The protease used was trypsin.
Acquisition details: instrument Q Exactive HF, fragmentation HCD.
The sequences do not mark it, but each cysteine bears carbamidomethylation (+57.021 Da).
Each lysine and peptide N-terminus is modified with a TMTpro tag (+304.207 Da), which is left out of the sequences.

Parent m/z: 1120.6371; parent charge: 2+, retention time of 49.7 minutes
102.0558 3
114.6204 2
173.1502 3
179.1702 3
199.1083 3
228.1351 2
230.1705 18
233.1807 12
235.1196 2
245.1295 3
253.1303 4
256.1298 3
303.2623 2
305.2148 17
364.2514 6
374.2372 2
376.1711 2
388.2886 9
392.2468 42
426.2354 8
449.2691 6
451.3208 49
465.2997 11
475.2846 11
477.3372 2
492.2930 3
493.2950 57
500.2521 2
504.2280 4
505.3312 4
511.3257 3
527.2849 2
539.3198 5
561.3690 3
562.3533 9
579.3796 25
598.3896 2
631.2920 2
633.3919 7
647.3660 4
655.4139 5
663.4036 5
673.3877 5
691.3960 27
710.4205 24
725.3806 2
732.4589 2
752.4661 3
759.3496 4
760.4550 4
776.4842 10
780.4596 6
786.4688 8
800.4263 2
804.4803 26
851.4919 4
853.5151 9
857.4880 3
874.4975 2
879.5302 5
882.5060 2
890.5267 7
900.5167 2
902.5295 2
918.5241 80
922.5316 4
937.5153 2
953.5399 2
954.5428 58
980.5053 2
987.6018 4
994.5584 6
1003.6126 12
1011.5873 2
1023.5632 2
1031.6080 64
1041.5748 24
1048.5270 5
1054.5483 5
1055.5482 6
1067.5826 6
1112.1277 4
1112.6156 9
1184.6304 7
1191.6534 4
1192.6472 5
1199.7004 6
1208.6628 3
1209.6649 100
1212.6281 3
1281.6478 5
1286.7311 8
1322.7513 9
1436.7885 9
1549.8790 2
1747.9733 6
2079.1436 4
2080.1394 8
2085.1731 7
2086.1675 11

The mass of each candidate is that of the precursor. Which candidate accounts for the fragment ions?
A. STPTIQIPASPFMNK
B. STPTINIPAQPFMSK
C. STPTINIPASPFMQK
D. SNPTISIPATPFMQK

Which one? C, STPTINIPASPFMQK. The counts of b and y ions that match are 9 for A, 16 for B, 21 for C and 7 for D.

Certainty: 99%
Explained peaks:
| m/z | ion |
|---|---|
| 199.1083 | internal TP |
| 228.1351 | internal IN |
| 245.1295 | internal PF |
| 256.1298 | internal PAS |
| 305.2148 | intact tag |
| 364.2514 | a1 |
| 376.1711 | internal PFM |
| 392.2468 | b1 |
| 426.2354 | internal PTIN |
| 451.3208 | y1 |
| 465.2997 | a2 |
| 475.2846 | b2-H2O |
| 493.2950 | b2 |
| 500.2521 | internal PASPF |
| 504.2280 | internal PFMQ |
| 539.3198 | internal PTINI |
| 561.3690 | y2-H2O |
| 562.3533 | a3 |
| 579.3796 | y2 |
| 631.2920 | internal PASPFM |
| 663.4036 | a4 |
| 673.3877 | b4-H2O |
| 691.3960 | b4 |
| 710.4205 | y3 |
| 776.4842 | a5 |
| 786.4688 | b5-H2O |
| 804.4803 | b5 |
| 857.4880 | y4 |
| 874.4975 | y13^2 |
| 890.5267 | a6 |
| 900.5167 | b6-H2O |
| 918.5241 | b6 |
| 937.5153 | y5-NH3 |
| 954.5428 | y5 |
| 1003.6126 | a7 |
| 1023.5632 | y6-H2O |
| 1031.6080 | b7 |
| 1041.5748 | y6 |
| 1112.1277 | precursor-NH3^2 |
| 1112.6156 | y7 |
| 1191.6534 | y8-H2O |
| 1192.6472 | y8-NH3 |
| 1199.7004 | b9 |
| 1209.6649 | y8 |
| 1286.7311 | b10 |
| 1322.7513 | y9 |
| 1436.7885 | y10 |
| 1549.8790 | y11 |
| 1747.9733 | y13 |